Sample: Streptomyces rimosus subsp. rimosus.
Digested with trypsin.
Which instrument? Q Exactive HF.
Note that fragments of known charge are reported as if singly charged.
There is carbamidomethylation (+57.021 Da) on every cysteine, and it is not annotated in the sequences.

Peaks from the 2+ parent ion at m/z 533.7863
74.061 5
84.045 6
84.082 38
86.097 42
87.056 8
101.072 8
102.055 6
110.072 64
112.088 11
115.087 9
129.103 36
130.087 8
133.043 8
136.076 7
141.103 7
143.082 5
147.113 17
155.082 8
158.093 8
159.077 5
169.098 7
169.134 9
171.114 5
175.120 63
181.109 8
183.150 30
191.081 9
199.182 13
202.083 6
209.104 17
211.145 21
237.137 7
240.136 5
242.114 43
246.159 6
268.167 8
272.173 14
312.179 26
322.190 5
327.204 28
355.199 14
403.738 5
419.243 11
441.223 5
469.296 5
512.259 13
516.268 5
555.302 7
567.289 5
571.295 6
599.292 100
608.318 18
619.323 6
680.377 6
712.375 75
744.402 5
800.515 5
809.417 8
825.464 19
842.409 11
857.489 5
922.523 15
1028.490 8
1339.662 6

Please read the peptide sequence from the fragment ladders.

The neutral mass calculated from the precursor m/z 533.7863 and charge 2+ is 1065.558 Da.

Here is the y series, read from the C-terminus and starting from water plus a proton (19.018):
y1 175.120: +156.102 = R
y2 312.179: +137.059 = H
y3 441.223: +129.044 = E
y4 512.259: +71.036 = A
y5 599.292: +87.033 = S
y6 712.375: +113.083 = L/I
y7 825.464: +113.089 = L/I
y8 922.523: +97.059 = P
Last y ion to MH+: 144.04 = a gap, perhaps G + S

Starting from a proton (1.007), the b series reads from the N-terminus:
b ion 242.114: +241.107 = a gap, not read here
b ion 355.199: +113.085 = L/I

Together the steps give (144.04 Da)PLLSAEHR, with each open stretch written as its mass. Mass does not tell L from I, so L stands for either.

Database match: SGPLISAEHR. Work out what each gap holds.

144.04: SG, 144.053 by calculation
The peptide's calculated mass is 1065.557 Da.

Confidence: 99%
Peaks accounted for: 84.045 is imm(E-H2O); 86.097 is imm(L/I); 102.055 is imm(E); 110.072 is imm(H); 112.088 is imm(R-NH3); 155.082 is int. GP; 158.093 is y1-NH3; 159.077 is int. SA; 175.120 is y1; 183.150 is int. PL-CO; 211.145 is int. PL; 242.114 is b3; 268.167 is int. GPL; 312.179 is y2; 327.204 is a4; 355.199 is b4; 441.223 is y3; 512.259 is y4; 599.292 is y5; 712.375 is y6; 825.464 is y7; 922.523 is y8